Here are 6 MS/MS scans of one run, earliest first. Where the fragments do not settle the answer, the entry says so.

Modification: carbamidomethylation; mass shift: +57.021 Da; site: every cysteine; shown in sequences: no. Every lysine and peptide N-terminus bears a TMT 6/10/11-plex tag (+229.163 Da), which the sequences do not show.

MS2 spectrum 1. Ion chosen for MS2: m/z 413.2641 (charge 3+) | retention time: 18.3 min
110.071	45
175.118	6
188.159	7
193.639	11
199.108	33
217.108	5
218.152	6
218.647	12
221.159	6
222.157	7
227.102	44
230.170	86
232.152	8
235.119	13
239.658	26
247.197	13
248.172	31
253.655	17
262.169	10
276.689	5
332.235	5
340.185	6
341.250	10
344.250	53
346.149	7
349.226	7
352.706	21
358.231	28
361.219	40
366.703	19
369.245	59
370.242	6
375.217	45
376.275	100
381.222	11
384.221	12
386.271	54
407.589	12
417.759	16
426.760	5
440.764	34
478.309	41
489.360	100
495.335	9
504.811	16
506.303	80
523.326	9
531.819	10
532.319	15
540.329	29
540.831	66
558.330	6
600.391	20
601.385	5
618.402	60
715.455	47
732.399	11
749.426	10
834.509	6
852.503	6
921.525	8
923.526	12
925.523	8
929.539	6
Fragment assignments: nothing assigned
Proposed sequence: not identified
Observed mass: 1236.770 Da

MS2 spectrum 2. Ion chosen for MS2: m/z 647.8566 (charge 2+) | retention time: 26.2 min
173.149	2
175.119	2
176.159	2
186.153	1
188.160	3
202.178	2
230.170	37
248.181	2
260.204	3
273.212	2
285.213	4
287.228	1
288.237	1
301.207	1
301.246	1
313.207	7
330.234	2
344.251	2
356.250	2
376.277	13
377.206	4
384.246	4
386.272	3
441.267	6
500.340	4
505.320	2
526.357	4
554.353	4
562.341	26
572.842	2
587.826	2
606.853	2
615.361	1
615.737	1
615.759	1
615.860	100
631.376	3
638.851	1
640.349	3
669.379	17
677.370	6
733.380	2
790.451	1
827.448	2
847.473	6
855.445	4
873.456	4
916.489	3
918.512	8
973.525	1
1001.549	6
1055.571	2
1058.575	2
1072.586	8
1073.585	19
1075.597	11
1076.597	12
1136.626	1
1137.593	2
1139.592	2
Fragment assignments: nothing assigned
Proposed sequence: unknown
Observed mass: 1293.699 Da

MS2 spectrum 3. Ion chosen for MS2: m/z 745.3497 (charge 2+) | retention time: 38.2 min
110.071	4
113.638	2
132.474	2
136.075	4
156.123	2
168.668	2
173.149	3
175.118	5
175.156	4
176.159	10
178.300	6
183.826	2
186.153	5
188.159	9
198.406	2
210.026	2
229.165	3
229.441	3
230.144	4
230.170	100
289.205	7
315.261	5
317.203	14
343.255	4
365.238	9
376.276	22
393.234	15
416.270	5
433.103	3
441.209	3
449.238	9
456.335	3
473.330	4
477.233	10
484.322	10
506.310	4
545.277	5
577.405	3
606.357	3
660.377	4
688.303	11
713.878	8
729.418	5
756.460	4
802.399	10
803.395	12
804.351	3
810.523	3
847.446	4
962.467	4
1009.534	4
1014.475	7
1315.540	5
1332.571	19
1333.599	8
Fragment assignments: nothing assigned
Proposed sequence: no confident match
Observed mass: 1488.685 Da

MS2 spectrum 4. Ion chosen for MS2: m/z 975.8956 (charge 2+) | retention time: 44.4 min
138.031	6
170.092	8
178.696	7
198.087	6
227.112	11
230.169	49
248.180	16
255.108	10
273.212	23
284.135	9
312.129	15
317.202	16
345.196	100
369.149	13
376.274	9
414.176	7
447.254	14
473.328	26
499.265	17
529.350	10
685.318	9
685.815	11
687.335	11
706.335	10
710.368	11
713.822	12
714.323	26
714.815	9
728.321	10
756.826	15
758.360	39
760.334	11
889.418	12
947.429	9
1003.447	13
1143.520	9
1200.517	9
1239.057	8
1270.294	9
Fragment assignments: nothing assigned
Proposed sequence: unknown
Observed mass: 1949.777 Da

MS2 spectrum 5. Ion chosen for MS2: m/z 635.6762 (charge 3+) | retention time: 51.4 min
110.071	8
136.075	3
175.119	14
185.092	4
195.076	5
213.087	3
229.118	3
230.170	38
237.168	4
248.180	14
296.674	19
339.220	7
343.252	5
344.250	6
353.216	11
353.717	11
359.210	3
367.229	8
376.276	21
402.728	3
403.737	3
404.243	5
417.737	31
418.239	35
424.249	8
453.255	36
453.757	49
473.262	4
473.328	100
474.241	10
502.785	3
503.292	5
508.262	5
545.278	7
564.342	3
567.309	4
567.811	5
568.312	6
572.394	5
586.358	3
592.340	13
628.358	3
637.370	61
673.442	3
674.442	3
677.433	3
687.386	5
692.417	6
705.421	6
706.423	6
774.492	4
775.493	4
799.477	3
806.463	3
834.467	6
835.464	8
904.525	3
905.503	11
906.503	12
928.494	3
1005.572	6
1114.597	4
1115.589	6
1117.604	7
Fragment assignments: nothing assigned
Proposed sequence: unassigned
Observed mass: 1904.007 Da

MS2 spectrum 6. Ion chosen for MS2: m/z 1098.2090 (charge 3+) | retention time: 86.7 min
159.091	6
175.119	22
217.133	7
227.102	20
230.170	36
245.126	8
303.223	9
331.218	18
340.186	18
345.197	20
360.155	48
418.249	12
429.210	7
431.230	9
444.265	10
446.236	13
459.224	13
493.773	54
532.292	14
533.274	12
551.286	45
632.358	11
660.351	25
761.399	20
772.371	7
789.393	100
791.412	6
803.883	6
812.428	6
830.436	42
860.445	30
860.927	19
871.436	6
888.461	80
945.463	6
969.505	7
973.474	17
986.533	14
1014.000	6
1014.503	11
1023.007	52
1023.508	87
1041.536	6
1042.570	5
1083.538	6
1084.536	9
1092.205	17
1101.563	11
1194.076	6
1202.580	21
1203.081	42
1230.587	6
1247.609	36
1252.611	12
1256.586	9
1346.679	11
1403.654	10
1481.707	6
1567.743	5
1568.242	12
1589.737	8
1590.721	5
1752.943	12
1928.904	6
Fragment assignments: nothing assigned
Proposed sequence: no confident match
Observed mass: 3291.605 Da
Some peaks fit a peptide that may have been co-isolated: TSNQEVPFDVPELWFGDDRPSLSPSSR/3 at m/z 1097.88, with 175.119 = y(1) | 418.249 = b(2) | 446.236 = y(4) | 532.292 = b(3) | 660.351 = b(4) | 789.393 = b(5) | 830.436 = y(8) | 888.461 = b(6) | 986.533 = y(9) | 1101.563 = y(10) | 1247.609 = b(9) | 1346.679 = b(10)

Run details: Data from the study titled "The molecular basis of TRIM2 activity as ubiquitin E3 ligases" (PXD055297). Species in the dataset: Homo sapiens and Mus musculus. Sample details: method: TMT isobaric labelling, high pH reversed-phase fractionation, nanoLC-MS/MS DDA; fraction: fraction 11. Proteolysis: trypsin. MS2 fragmentation method: HCD.